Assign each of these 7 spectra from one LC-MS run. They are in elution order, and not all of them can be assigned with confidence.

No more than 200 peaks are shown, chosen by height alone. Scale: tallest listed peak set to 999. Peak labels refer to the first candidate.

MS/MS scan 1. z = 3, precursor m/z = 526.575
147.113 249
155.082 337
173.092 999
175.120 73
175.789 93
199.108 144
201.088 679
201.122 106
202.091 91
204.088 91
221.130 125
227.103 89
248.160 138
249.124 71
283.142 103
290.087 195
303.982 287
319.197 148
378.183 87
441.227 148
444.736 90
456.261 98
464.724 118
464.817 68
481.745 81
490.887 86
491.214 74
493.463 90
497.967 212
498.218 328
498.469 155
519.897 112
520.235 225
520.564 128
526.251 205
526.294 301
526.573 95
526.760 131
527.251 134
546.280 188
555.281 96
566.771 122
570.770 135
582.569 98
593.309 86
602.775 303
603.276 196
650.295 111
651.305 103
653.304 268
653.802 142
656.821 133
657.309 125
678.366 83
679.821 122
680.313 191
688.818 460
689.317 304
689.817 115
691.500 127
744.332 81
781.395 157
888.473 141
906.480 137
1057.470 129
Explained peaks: 147.113 (y1+); 173.092 (a2+); 201.088 (b2+); 202.091 (b2+ isotope); 221.130 (internal-TF-CO); 248.160 (y2+); 249.124 (internal-TF); 319.197 (y3+); 456.261 (y4+); 464.724 (y8++); 520.235 (b5+); 593.309 (y5+); 602.775 (y10++); 603.276 (y10++ isotope); 653.304 (y11++); 653.802 (y11++ isotope); 656.821 (y12-CH4SO++); 679.821 (y12-H2O++); 680.313 (y12-NH3++); 688.818 (y12++); 689.317 (y12++ isotope); 689.817 (y12++ 2nd isotope); 744.332 (y13-H2O++); 781.395 (y7+); 1057.470 (y9+)
Proposed peptide: AEATFEM[Oxidation]STHHATK via the M+1 peak, 99%
Modified residues: oxidation on M7 | Matched intensity: 51% | Precursor neutral mass: 1576.703 Da (M+1 peak)

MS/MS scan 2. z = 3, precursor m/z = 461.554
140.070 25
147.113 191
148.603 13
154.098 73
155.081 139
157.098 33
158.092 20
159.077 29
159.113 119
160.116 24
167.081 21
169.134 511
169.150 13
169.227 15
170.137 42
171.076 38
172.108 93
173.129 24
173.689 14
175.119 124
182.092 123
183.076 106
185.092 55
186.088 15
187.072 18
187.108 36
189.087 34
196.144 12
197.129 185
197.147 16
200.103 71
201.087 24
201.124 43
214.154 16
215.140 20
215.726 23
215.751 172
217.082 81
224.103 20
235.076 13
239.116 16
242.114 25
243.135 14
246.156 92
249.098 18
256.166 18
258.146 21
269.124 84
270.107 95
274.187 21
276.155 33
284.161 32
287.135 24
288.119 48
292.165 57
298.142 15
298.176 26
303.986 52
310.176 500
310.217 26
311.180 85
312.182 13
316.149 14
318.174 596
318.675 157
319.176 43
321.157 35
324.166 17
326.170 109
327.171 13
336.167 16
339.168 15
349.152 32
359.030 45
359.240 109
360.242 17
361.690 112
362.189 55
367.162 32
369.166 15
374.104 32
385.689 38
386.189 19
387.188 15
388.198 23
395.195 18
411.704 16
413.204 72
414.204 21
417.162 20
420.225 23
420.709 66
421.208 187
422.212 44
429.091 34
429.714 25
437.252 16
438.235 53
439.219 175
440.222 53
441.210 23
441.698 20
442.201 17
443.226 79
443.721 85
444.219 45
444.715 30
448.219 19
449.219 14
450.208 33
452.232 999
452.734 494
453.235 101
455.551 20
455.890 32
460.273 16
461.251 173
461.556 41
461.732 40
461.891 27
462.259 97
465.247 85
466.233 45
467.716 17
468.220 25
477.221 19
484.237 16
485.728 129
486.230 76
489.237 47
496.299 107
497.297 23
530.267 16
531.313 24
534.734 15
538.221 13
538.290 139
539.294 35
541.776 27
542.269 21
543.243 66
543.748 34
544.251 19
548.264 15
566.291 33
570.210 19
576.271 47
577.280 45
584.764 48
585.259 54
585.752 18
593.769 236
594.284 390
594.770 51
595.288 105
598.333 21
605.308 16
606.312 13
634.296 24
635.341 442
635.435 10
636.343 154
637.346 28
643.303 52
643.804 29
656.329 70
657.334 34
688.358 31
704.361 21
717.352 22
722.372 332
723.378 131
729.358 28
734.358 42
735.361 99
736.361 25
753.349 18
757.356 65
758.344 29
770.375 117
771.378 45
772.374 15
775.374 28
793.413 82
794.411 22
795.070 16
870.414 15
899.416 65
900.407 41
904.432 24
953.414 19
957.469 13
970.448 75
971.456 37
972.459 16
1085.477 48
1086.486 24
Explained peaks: 158.092 (y1-NH3+); 169.134 (a2+); 170.137 (a2+ isotope); 175.119 (y1+); 197.129 (b2+); 246.156 (y2+); 270.107 (internal-TDA-H2O); 288.119 (internal-TDA); 298.142 (internal-VTD-H2O); 298.176 (b3+); 316.149 (internal-VTD); 359.240 (y3+); 360.242 (y3+ isotope); 385.689 (y6++); 386.189 (y6++ isotope); 387.188 (internal-VTDA); 395.195 (b4-H2O+); 413.204 (b4+); 414.204 (b4+ isotope); 417.162 (internal-TDAE); 441.210 (y7-H2O++); 441.698 (y7-NH3++); 442.201 (y7-NH3++ isotope); 450.208 (y7++); 455.551 (prec-H2O+++); 455.890 (prec-H2O+++ isotope); 461.556 (prec+++); 461.891 (prec+++ isotope); 466.233 (b5-H2O+); 477.221 (y8-NH3++); 484.237 (b5+); 485.728 (y8++); 486.230 (y8++ isotope); 496.299 (y4+); 534.734 (y9-NH3++); 543.243 (y9++); 543.748 (y9++ isotope); 544.251 (y9++ 2nd isotope); 584.764 (y10-H2O++); 585.259 (y10-NH3++); 593.769 (y10++); 634.296 (y11-H2O++); 643.303 (y11++); 643.804 (y11++ isotope); 656.329 (y5+); 657.334 (y5+ isotope); 753.349 (y6-NH3+); 770.375 (y6+); 771.378 (y6+ isotope); 899.416 (y7+); 970.448 (y8+); 971.456 (y8+ isotope); 972.459 (y8+ 2nd isotope); 1085.477 (y9+); 1086.486 (y9+ isotope)
Proposed peptide: PVTDAENC[Carbamidomethyl]HLAR, 99%
Modified residues: carbamidomethylation on C8 | Matched intensity: 24% | Precursor neutral mass: 1381.640 Da

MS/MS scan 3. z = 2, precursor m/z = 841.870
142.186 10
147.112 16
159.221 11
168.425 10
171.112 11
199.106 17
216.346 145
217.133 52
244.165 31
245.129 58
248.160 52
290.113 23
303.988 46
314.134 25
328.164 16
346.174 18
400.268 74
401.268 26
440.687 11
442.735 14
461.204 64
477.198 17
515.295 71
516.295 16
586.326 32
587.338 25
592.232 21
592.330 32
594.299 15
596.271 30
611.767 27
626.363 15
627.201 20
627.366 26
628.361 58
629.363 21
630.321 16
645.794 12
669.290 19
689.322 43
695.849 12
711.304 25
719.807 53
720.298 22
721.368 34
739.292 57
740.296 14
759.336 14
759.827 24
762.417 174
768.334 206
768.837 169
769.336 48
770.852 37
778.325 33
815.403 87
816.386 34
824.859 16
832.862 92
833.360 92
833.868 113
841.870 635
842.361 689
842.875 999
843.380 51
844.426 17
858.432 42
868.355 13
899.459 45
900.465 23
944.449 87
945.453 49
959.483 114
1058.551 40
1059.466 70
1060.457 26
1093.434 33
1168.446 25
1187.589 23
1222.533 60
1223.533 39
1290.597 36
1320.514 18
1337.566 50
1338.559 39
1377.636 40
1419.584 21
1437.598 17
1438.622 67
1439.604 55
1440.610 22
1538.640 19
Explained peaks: 147.112 (y1+); 171.112 (internal-PT-CO); 199.106 (internal-PT); 217.133 (a2+); 244.165 (y2+); 245.129 (b2+); 314.134 (internal-PTD); 328.164 (b3-H2O+); 346.174 (b3+); 400.268 (y3+); 401.268 (y3+ isotope); 461.204 (b4+); 477.198 (internal-PTDY); 515.295 (y4+); 516.295 (y4+ isotope); 611.767 (y10++); 630.321 (y5+); 669.290 (y11++); 711.304 (y12-NH3++); 719.807 (y12++); 720.298 (b12++); 739.292 (b6+); 740.296 (b6+ isotope); 759.336 (y13-H2O++); 759.827 (y13-NH3++); 768.334 (y13++); 768.837 (y13++ isotope); 769.336 (y13++ 2nd isotope); 815.403 (y7+); 832.862 (prec-H2O++); 833.360 (prec-H2O++ isotope); 833.868 (prec-H2O++ 2nd isotope); 841.870 (prec++); 944.449 (y8+); 945.453 (y8+ isotope); 1059.466 (y9+); 1168.446 (b10+); 1222.533 (y10+); 1223.533 (y10+ isotope); 1337.566 (y11+); 1338.559 (y11+ isotope); 1438.622 (y12+)
Proposed peptide: FPTDYDEGQDDRPK, 99%
Modified residues: none | Matched intensity: 45% | Precursor neutral mass: 1681.725 Da

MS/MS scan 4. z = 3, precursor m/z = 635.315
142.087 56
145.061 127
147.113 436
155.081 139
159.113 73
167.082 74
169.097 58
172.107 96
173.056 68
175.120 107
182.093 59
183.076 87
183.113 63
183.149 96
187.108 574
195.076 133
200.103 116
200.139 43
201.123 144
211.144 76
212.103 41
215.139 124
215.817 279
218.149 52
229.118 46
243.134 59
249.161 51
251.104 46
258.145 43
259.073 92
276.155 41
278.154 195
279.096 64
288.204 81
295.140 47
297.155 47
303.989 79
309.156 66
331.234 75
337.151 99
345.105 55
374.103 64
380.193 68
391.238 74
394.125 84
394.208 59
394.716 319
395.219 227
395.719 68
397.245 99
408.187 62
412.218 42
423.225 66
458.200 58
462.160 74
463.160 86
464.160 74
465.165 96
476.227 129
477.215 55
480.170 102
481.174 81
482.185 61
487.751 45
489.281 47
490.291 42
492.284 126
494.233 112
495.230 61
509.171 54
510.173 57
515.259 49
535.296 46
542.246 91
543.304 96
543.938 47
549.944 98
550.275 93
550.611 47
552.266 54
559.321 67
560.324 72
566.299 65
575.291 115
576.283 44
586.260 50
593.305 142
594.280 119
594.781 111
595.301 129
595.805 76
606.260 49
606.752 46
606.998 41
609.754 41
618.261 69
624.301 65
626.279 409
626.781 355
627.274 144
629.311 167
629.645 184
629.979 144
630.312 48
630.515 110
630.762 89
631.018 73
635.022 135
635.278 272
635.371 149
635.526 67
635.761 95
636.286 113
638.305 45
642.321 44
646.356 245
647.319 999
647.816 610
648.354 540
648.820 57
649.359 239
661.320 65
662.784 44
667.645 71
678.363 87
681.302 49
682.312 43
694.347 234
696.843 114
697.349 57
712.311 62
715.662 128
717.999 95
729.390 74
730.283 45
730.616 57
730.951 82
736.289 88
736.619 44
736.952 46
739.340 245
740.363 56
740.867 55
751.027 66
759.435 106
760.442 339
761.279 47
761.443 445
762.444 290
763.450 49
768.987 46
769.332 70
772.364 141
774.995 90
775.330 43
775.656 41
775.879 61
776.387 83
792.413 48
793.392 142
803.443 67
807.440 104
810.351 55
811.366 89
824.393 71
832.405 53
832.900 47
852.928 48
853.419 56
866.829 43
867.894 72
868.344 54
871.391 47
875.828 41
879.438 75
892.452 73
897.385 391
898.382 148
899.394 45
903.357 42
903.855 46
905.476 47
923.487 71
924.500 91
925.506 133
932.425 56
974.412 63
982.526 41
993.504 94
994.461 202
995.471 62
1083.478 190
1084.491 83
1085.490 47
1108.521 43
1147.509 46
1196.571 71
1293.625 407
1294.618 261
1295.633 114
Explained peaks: 147.113 (y1+); 172.107 (a2+); 182.093 (b2-H2O+); 183.076 (b2-NH3+); 200.103 (b2+); 258.145 (y2-H2O+); 276.155 (y2+); 297.155 (internal-AGPA); 337.151 (b4-NH3+); 397.245 (internal-PLK[Carboxymethyl]); 408.187 (b5-NH3+); 423.225 (y3+); 494.233 (b6-H2O+); 542.246 (y8++); 549.944 (y14+++); 550.275 (y14+++ isotope); 550.611 (y14+++ 2nd isotope); 552.266 (y4+); 593.305 (b7-H2O+); 629.311 (prec-H2O+++); 629.645 (prec-H2O+++ isotope); 629.979 (prec-H2O+++ 2nd isotope); 630.312 (prec-H2O+++ 3rd isotope); 638.305 (y10-H2O++); 647.319 (y10++); 647.816 (y10++ isotope); 696.843 (y11++); 697.349 (y11++ isotope); 740.363 (y12++); 740.867 (y12++ isotope); 775.879 (y13++); 776.387 (y13++ isotope); 803.443 (b9-H2O+); 810.351 (y6+); 852.928 (y15++); 879.438 (y16-H2O++); 897.385 (y7+); 898.382 (y7+ isotope); 1083.478 (y8+); 1196.571 (y9+); 1293.625 (y10+); 1294.618 (y10+ isotope)
Proposed peptide: QAGPASVPLK[Carboxymethyl]SEEEFEK, 75%
Precursor neutral mass: 1902.923 Da

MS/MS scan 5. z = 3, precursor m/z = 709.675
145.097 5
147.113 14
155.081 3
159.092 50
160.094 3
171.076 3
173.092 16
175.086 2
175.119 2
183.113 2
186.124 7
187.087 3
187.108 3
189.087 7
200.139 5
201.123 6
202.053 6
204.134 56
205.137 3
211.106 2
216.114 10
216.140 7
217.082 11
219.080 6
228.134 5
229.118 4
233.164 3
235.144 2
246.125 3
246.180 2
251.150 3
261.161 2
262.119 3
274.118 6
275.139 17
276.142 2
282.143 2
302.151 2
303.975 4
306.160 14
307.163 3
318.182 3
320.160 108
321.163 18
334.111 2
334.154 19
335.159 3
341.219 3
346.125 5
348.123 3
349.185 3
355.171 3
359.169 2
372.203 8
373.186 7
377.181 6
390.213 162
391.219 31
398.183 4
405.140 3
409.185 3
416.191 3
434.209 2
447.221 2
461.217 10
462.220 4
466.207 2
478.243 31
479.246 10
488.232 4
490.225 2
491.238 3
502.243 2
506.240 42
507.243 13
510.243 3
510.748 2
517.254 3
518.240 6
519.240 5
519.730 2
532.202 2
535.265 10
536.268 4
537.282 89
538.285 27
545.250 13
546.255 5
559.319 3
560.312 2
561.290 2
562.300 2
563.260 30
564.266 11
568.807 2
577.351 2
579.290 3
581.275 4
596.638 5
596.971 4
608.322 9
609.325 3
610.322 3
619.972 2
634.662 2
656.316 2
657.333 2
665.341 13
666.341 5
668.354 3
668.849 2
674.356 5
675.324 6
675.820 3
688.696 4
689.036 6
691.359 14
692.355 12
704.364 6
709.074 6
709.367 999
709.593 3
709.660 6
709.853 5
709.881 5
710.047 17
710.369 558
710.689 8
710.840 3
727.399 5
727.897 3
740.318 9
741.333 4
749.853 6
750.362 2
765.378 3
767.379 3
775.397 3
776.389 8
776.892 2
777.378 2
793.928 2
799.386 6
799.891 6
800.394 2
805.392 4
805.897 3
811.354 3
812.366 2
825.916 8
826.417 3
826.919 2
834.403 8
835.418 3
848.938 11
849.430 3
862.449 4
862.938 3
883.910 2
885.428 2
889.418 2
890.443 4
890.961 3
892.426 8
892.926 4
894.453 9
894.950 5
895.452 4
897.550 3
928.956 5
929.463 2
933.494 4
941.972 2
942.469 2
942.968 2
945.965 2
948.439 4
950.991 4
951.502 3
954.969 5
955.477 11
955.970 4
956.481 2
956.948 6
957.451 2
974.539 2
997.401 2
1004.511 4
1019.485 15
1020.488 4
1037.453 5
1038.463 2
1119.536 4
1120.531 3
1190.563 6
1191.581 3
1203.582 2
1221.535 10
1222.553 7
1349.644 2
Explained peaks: 155.081 (b2-CH4SO+); 219.080 (b2+); 348.123 (b3+); 405.140 (b4+); 675.324 (y13++); 675.820 (y13++ isotope); 740.318 (y7+); 799.386 (b16-NH3++); 799.891 (b16-NH3++ isotope); 800.394 (b16-NH3++ 2nd isotope); 805.392 (y15++); 805.897 (y15++ isotope); 811.354 (y8+); 890.443 (y17++); 945.965 (y18-H2O++); 954.969 (y18++); 955.477 (y18++ isotope); 1019.485 (y19-H2O++); 1037.453 (y10+); 1038.463 (y10+ isotope); 1221.535 (y12+); 1349.644 (y13+)
Proposed peptide: AM[Oxidation]EGIFIKPSPEAP[Oxidation]GGHDEL, 35%
Precursor neutral mass: 2126.003 Da

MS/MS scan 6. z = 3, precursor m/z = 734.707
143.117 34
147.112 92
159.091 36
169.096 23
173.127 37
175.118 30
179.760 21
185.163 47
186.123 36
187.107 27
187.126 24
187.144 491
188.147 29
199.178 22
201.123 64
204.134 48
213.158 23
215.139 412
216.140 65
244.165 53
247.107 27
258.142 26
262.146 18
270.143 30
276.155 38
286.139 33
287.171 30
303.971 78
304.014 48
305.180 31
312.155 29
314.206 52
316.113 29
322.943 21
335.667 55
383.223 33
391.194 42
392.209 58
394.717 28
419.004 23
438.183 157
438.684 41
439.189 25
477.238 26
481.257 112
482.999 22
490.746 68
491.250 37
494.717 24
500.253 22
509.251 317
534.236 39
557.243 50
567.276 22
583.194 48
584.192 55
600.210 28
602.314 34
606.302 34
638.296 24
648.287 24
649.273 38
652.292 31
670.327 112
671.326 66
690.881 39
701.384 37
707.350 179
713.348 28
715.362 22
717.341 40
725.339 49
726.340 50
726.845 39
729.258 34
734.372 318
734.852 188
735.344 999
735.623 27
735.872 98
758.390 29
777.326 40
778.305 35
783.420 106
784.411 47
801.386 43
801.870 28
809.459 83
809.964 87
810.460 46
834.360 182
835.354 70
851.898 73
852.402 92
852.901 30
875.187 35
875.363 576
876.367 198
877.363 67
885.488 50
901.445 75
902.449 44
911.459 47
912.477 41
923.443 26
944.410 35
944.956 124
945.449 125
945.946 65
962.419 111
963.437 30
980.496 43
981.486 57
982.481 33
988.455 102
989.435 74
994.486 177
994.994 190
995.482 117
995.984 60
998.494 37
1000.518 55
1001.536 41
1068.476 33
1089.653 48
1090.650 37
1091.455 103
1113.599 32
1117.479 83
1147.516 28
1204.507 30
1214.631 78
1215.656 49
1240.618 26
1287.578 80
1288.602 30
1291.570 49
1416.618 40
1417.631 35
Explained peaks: 147.112 (y1+); 169.096 (internal-VS-H2O); 173.127 (internal-VT-CO); 185.163 (internal-LV-CO); 187.107 (internal-VS); 187.144 (a2+); 188.147 (a2+ isotope); 201.123 (internal-VT); 213.158 (internal-LV); 215.139 (b2+); 216.140 (b2+ isotope); 258.142 (y2-H2O+); 276.155 (y2+); 287.171 (internal-TK[Carbamidomethyl]); 314.206 (b3+); 383.223 (b4-H2O+); 438.183 (y7++); 438.684 (y7++ isotope); 439.189 (y7++ 2nd isotope); 494.717 (y8++); 534.236 (y4+); 600.210 (internal-PEDEE); 649.273 (y5+); 729.258 (internal-PEDEEE); 778.305 (y6+); 801.386 (y13++); 851.898 (y14++); 852.402 (y14++ isotope); 852.901 (y14++ 2nd isotope); 875.363 (y7+); 876.367 (y7+ isotope); 877.363 (y7+ 2nd isotope); 901.445 (y15++); 944.956 (y16++); 945.449 (y16++ isotope); 945.946 (y16++ 2nd isotope); 988.455 (y8+); 994.486 (y17++); 994.994 (y17++ isotope); 1117.479 (y9+); 1287.578 (y11+); 1416.618 (y12+); 1417.631 (y12+ isotope)
Proposed peptide: TLVSVTK[Carbamidomethyl]EGLELPEDEEEK, 85%
Modified residues: carbamidomethylation on K7 | Matched intensity: 39% | Precursor neutral mass: 2201.099 Da

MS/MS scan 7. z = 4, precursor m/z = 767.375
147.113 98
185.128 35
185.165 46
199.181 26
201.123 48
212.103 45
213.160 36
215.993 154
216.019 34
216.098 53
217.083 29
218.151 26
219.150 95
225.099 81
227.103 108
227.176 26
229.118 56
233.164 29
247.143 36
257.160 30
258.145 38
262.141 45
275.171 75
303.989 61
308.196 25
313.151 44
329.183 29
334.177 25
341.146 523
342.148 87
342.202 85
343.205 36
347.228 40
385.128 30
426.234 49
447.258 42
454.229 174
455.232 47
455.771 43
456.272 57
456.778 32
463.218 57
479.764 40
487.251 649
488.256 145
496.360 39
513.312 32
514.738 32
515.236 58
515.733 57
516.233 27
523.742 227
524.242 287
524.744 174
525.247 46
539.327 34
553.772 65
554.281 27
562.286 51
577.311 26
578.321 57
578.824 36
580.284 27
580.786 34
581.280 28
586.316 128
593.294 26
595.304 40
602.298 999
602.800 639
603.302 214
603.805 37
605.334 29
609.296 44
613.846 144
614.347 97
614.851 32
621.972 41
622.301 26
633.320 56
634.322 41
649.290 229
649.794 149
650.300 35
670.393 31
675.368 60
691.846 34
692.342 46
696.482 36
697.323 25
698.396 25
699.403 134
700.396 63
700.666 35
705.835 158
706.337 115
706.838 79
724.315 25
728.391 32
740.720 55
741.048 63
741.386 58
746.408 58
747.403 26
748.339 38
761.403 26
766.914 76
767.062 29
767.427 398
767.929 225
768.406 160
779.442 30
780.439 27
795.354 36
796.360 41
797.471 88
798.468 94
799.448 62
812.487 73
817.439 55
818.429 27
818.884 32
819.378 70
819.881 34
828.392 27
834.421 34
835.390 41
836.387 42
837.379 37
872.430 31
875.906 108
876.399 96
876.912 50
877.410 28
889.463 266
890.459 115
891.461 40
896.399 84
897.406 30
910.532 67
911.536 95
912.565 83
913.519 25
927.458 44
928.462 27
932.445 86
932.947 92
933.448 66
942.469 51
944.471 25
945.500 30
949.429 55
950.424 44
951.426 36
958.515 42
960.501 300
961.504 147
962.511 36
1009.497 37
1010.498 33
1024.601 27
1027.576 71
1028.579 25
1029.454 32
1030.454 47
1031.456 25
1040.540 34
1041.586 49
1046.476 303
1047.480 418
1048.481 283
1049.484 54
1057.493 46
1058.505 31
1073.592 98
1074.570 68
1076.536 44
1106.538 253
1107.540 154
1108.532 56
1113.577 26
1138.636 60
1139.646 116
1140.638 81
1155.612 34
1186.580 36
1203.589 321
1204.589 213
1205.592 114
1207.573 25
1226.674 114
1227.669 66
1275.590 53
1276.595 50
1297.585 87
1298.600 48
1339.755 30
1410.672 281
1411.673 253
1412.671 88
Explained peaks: 147.113 (y1+); 225.099 (b2+); 262.141 (y2+); 308.196 (internal-LPP); 341.146 (internal-PEN); 342.148 (internal-PEN isotope); 385.128 (b3+); 454.229 (internal-IPEN); 455.232 (internal-IPEN isotope); 553.772 (y10++); 593.294 (y11-H2O++); 602.298 (y11++); 602.800 (y11++ isotope); 603.302 (y11++ 2nd isotope); 603.805 (y11++ 3rd isotope); 609.296 (y5+); 621.972 (b16+++); 622.301 (b16+++ isotope); 649.290 (b11++); 649.794 (b11++ isotope); 650.300 (b11++ 2nd isotope); 697.323 (b12-NH3++); 705.835 (b12++); 706.337 (b12++ isotope); 706.838 (b12++ 2nd isotope); 724.315 (y6+); 795.354 (y7+); 818.884 (b14++); 875.906 (b15++); 896.399 (y8+); 897.406 (y8+ isotope); 932.445 (b16++); 932.947 (b16++ isotope); 933.448 (b16++ 2nd isotope); 1009.497 (y9+); 1010.498 (y9+ isotope); 1106.538 (y10+); 1107.540 (y10+ isotope); 1186.580 (y11-NH3+); 1203.589 (y11+); 1204.589 (y11+ isotope); 1205.592 (y11+ 2nd isotope); 1297.585 (b11+); 1410.672 (b12+); 1411.673 (b12+ isotope); 1412.671 (b12+ 2nd isotope)
Proposed peptide: SHC[Carbamidomethyl]IAEVEK[Carbamidomethyl]DAIPENLPPLTADFAEDK, 35%
Precursor neutral mass: 3065.471 Da

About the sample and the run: Taxon: Bos taurus. Conditions of this sample: material: testes parenchyma. The digestion used trypsin. Mass spectrometer Q Exactive, fragmentation HCD.